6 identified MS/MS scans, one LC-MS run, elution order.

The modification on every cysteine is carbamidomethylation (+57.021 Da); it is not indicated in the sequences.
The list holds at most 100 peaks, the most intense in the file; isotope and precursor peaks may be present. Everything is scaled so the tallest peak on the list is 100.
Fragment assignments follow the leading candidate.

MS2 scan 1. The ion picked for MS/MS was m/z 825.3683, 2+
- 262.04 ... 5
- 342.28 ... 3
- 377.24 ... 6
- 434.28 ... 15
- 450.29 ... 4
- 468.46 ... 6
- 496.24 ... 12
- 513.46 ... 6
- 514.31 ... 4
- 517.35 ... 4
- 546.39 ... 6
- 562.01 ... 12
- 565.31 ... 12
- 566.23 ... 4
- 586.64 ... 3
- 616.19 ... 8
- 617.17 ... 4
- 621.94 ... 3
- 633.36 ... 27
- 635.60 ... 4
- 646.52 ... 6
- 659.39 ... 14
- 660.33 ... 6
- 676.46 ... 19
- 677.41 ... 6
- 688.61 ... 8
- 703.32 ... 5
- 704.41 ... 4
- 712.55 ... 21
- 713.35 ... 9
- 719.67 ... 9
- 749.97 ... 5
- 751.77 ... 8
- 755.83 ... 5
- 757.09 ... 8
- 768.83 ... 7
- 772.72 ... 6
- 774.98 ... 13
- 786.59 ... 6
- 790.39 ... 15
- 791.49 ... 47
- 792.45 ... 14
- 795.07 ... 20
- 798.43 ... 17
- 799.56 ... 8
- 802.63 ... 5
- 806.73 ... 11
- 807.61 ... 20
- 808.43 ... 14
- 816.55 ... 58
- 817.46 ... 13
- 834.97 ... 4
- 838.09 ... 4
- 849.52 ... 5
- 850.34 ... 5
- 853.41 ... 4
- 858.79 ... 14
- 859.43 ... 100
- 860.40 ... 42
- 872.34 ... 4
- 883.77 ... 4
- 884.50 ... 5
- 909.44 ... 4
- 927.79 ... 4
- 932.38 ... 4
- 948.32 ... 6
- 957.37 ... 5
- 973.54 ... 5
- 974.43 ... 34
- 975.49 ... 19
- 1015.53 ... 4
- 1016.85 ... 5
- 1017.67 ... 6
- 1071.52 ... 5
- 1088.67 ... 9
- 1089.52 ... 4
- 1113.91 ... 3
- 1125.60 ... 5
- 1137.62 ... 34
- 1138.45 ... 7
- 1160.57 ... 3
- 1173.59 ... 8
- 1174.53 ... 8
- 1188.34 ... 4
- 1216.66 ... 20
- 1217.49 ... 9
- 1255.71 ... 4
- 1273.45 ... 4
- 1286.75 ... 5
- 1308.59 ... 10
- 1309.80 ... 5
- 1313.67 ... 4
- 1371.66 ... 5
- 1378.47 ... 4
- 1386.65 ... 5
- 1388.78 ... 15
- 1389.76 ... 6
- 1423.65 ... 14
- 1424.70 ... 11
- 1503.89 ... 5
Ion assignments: 342.28 = b3, 377.24 = y3, 434.28 = y4, 496.24 = b5-17, 513.46 = b5, 633.36 = y6, 659.39 = b6-17, 660.33 = b6-17 M+1, 676.46 = b6, 677.41 = b6 M+1, 712.55 = y13^2, 791.49 = b7, 792.45 = b7 M+1, 816.55 = p-18^2, 859.43 = y8, 860.40 = y8 M+1, 974.43 = y9, 975.49 = y9 M+1, 1017.67 = b9, 1071.52 = b10-17, 1088.67 = b10, 1089.52 = b10 M+1, 1137.62 = y10, 1138.45 = y10 M+1, 1216.66 = b11, 1217.49 = b11 M+1, 1255.71 = b12-18, 1308.59 = y12, 1371.66 = b13-17, 1388.78 = b13, 1389.76 = b13 M+1, 1423.65 = y13, 1424.70 = y13 M+1
Plausible peptides:
1. ILDGNYDPEAQGN[+0.9840]DK: 0.99
Formula: C69H104N18O29; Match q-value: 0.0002

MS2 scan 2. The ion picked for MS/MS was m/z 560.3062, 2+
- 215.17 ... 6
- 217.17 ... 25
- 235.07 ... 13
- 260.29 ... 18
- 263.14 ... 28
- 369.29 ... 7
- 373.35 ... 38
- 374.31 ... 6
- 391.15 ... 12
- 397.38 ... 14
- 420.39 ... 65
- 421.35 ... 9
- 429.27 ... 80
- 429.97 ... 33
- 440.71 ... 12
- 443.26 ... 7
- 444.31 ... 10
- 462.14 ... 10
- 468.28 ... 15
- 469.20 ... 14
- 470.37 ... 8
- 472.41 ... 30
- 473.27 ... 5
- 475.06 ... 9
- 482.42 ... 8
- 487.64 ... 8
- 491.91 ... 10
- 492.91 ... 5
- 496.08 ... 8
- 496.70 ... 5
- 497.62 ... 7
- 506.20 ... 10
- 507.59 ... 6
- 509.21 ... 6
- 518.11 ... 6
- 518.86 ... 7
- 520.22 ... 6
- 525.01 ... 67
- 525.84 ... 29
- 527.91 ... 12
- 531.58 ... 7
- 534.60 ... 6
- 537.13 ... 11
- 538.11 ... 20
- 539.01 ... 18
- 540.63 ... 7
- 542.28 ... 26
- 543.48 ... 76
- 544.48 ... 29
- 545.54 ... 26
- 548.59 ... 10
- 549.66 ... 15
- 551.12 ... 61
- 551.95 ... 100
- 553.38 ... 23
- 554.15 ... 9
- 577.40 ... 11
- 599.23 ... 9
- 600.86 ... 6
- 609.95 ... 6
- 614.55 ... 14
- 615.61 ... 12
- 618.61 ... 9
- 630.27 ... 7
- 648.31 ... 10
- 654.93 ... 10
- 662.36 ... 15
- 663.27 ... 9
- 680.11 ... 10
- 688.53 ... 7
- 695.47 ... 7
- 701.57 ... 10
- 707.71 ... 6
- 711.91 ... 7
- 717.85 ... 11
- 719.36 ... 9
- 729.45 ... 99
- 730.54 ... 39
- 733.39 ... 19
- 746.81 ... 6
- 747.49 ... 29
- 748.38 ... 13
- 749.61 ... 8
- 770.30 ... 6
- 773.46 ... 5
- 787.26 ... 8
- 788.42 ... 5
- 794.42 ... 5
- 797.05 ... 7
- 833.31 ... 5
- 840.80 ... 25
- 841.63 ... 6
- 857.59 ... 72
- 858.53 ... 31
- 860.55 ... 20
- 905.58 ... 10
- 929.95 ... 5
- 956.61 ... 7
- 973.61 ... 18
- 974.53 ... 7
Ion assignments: 260.29 = y2, 263.14 = b2, 373.35 = y3, 391.15 = b3, 429.27 = y8^2, 472.41 = y4, 473.27 = y4 M+1, 506.20 = b4, 543.48 = y5, 544.48 = y5 M+1, 551.12 = p-18^2, 577.40 = b5, 614.55 = y6, 630.27 = b6-18, 648.31 = b6, 729.45 = y7, 730.54 = y7 M+1, 747.49 = b7, 748.38 = b7 M+1, 857.59 = y8, 858.53 = y8 M+1, 860.55 = b8, 956.61 = b9-17, 973.61 = b9, 974.53 = b9 M+1
Plausible peptides:
1. FDQN[+0.9840]AAVLIK: 0.98
Formula: C51H82N12O16; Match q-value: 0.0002; Species: Eubacterium limosum

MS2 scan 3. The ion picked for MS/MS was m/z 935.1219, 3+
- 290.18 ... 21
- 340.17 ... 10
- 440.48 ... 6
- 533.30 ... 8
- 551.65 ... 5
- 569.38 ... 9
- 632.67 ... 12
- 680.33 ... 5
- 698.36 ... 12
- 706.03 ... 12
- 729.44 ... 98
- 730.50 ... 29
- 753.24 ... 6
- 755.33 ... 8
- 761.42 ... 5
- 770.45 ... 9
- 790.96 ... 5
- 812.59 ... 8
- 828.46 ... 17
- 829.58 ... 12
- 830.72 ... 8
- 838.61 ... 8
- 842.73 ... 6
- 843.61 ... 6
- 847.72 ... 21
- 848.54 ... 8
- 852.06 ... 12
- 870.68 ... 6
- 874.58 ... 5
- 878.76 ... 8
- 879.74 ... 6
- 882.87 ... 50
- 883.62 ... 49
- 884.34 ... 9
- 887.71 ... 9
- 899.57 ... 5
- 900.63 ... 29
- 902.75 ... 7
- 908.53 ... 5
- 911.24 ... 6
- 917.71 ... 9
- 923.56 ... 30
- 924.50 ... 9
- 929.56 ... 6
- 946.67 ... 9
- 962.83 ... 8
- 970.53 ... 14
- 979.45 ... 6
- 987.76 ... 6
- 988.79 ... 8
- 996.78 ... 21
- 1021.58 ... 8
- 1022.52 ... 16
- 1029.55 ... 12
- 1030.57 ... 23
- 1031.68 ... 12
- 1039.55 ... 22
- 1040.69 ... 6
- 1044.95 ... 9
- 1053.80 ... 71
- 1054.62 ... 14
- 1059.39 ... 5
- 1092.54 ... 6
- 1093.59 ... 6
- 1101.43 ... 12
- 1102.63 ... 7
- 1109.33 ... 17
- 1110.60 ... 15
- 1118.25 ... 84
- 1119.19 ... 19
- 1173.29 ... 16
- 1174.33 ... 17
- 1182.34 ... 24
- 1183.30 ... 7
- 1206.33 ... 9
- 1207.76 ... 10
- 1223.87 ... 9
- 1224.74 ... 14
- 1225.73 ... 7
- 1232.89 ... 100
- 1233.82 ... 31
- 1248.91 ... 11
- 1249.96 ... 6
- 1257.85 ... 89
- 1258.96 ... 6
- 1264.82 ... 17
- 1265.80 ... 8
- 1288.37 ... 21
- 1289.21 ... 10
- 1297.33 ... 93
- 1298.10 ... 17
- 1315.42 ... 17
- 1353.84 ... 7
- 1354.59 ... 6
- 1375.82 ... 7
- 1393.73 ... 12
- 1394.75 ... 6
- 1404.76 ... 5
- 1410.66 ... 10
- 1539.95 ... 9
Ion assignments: 290.18 = y2, 340.17 = b3, 533.30 = y4, 569.38 = b5, 680.33 = b6-18, 698.36 = b6, 706.03 = b12^2, 729.44 = y6, 730.50 = y6 M+1, 761.42 = b13-18^2, 770.45 = b13^2, 828.46 = y7, 838.61 = y14-18^2, 847.72 = y14^2, 852.06 = b14^2, 882.87 = y15^2, 887.71 = b15^2, 923.56 = y16-18^2 or b8-17, 929.56 = y8, 979.45 = b17-18^2, 988.79 = b17^2, 996.78 = y17^2, 1021.58 = b9-18, 1022.52 = b9-17, 1030.57 = y9, 1031.68 = y9 M+1, 1039.55 = b9, 1040.69 = b9 M+1, 1053.80 = y18^2, 1092.54 = b10-18, 1093.59 = b10-17, 1110.60 = b10, 1118.25 = y19^2, 1173.29 = y20-18^2, 1182.34 = y20^2, 1224.74 = b11, 1225.73 = b11 M+1, 1232.89 = y21^2, 1257.85 = b22^2, 1264.82 = y11, 1265.80 = y11 M+1, 1297.33 = y22^2, 1315.42 = b23^2, 1353.84 = y23^2, 1393.73 = y12, 1394.75 = y12 M+1, 1410.66 = b12
Plausible peptides:
1. PLETQENQVANWEYATTVPVKDDR: 0.99
Formula: C122H187N33O43; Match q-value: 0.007; Species: Eubacterium limosum

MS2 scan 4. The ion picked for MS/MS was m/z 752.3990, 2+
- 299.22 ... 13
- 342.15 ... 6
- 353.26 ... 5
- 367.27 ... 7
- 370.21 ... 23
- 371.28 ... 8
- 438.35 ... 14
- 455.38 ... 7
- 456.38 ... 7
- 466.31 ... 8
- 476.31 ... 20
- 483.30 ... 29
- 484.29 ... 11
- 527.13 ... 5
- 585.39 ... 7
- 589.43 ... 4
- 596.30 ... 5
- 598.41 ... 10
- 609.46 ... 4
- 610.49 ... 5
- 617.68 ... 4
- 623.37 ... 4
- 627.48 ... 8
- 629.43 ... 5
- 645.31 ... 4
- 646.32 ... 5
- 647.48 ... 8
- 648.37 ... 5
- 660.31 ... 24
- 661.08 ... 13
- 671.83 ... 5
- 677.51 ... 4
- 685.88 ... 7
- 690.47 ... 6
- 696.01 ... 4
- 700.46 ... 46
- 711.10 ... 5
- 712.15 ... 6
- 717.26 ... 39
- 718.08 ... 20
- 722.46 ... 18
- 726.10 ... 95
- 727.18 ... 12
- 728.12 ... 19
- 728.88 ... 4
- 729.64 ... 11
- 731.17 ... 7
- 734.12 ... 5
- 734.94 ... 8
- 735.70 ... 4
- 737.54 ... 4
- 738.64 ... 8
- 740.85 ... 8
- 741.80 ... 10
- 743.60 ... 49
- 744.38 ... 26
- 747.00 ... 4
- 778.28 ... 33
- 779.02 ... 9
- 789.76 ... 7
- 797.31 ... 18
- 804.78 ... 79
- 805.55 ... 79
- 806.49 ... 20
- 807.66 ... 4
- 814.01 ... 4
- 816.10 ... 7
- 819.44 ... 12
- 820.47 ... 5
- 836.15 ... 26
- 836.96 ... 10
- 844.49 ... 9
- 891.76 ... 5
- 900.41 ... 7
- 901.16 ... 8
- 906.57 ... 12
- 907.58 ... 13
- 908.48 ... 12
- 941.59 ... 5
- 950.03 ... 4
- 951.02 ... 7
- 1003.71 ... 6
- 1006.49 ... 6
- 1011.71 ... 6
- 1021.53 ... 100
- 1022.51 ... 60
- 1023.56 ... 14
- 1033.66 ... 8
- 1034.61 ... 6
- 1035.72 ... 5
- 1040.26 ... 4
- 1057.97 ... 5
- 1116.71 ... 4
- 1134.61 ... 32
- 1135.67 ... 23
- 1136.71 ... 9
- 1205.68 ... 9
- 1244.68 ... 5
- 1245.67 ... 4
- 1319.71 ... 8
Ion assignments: 299.22 = b3, 342.15 = a4, 353.26 = b4-17, 370.21 = b4, 455.38 = a5, 466.31 = b5-17, 476.31 = y4, 483.30 = b5, 484.29 = b5 M+1, 589.43 = y5, 598.41 = b6, 660.31 = y12^2, 690.47 = y6, 717.26 = y13^2, 743.60 = p-18^2, 797.31 = b8-17, 819.44 = y7, 820.47 = y7 M+1, 906.57 = y8, 1021.53 = y9, 1022.51 = y9 M+1, 1134.61 = y10, 1135.67 = y10 M+1, 1205.68 = y11, 1244.68 = b12, 1245.67 = b12 M+1, 1319.71 = y12
Plausible peptides:
1. ALNALN[+0.9840]SETLSELK: 0.98
Formula: C64H110N16O25; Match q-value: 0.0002

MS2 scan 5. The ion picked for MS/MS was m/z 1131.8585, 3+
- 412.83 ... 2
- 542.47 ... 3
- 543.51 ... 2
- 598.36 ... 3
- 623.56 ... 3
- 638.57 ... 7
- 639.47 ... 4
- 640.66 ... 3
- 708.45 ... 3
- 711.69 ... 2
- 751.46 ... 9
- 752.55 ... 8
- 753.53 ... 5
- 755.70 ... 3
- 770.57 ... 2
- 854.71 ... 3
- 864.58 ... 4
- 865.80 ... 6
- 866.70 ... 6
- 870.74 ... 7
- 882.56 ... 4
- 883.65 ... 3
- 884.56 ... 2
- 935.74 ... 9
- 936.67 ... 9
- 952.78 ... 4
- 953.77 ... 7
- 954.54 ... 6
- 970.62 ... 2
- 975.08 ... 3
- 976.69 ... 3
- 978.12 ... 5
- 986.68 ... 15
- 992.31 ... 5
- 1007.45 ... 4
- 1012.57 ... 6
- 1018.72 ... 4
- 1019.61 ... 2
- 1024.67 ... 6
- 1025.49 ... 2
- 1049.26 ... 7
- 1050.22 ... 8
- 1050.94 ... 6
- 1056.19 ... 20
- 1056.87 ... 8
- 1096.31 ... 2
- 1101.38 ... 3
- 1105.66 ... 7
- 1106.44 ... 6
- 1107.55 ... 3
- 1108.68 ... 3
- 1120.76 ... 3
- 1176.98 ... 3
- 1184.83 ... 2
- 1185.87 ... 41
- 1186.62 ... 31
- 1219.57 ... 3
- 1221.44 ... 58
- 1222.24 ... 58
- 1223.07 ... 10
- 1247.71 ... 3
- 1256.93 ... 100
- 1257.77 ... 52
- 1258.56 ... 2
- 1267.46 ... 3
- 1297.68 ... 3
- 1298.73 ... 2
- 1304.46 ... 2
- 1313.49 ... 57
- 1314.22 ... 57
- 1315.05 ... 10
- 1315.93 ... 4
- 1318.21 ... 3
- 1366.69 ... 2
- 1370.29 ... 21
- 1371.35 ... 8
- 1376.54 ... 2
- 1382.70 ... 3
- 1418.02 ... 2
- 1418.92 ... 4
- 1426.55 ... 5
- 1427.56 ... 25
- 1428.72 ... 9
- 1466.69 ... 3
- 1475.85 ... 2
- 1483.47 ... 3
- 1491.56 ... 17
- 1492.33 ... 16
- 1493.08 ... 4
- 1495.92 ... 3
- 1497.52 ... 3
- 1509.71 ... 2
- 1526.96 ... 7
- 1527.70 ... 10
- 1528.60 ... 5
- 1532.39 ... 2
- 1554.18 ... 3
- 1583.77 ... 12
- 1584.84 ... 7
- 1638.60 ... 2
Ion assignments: 751.46 = b7-18, 882.56 = b8, 883.65 = b8 M+1, 986.68 = b18^2, 1024.67 = b10, 1025.49 = b10 M+1, 1056.19 = y28^3, 1105.66 = y19^2, 1185.87 = y20^2, 1219.57 = y10, 1221.44 = y21^2, 1256.93 = y22^2, 1297.68 = b12, 1298.73 = b12 M+1, 1313.49 = y23^2, 1491.56 = y26^2 or y13-17
Plausible peptides:
1. EVLAENLLAACLDLECASSN[+0.9840]DQTFTHSDLR: 0.85
2. EVLAENLLAACLDLECASSNDQ[+0.9840]TFTHSDLR: 0.05
Formula: C141H225N39O54S2; Species: Eubacterium limosum

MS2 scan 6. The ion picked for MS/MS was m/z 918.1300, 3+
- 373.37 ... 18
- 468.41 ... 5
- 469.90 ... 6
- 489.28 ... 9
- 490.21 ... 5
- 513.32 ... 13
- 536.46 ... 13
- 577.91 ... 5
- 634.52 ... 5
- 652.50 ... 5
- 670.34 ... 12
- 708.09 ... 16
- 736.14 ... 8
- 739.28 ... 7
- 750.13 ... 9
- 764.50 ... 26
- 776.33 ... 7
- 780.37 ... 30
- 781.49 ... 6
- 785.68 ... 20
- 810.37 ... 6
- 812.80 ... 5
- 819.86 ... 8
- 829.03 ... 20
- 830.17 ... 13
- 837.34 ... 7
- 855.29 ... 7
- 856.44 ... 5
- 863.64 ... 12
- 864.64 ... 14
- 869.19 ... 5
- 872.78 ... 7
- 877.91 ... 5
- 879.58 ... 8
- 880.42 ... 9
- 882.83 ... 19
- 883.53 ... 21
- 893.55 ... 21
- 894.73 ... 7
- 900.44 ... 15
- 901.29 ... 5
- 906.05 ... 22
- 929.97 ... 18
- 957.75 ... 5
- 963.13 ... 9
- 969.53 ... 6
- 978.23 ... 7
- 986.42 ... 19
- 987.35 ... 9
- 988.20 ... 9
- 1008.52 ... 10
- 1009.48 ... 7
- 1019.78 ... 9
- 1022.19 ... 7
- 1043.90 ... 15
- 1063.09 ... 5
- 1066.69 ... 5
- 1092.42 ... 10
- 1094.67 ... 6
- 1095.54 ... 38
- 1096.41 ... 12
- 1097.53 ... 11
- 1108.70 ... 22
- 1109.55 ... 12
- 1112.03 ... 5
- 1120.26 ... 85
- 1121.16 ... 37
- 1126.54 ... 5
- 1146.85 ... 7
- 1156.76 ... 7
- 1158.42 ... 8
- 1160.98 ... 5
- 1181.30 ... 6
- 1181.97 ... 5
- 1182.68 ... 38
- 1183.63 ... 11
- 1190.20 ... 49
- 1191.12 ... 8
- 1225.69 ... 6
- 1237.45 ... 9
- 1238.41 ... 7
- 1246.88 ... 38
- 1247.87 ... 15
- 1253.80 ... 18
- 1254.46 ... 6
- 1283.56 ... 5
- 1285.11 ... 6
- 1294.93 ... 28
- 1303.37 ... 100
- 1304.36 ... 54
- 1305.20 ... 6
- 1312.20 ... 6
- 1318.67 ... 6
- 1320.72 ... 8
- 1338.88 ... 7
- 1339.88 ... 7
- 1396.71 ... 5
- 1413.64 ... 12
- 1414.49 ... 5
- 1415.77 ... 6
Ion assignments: 373.37 = y3, 536.46 = y4, 652.50 = b6-18, 670.34 = b6, 750.13 = b14^2, 780.37 = y6, 781.49 = y6 M+1, 785.68 = b15^2, 829.03 = b16^2, 863.64 = b17-18^2, 893.55 = y7, 894.73 = y7 M+1, 929.97 = b18^2, 986.42 = b19^2, 1008.52 = y8, 1009.48 = y8 M+1, 1066.69 = b10-17, 1095.54 = y9, 1096.41 = y9 M+1, 1108.70 = b21^2, 1182.68 = y10, 1183.63 = y10 M+1, 1190.20 = b22^2, 1225.69 = b12, 1246.88 = b23^2, 1253.80 = y11, 1303.37 = b24^2, 1312.20 = y24^2, 1338.88 = b13, 1413.64 = y12, 1414.49 = y12 M+1
Plausible peptides:
1. KLLDEAGLQDAAICASSDLDEYLIK with an M+1 precursor: 0.99
Formula: C119H195N29O43S; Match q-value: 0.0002

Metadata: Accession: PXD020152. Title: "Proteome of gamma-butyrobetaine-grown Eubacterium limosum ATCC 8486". Species: Eubacterium limosum. Recorded for this sample: strain: ATCC 8486; genome: CP019962.1; material: cells; treatment: gamma-butyrobetaine as growth substrate; dose: 50 mM; medium: defined anaerobic low salt medium. Peptides were generated by digestion with trypsin. MS instrument: Orbitrap Fusion. Fragment masses are of low resolution, good to about 0.5 m/z.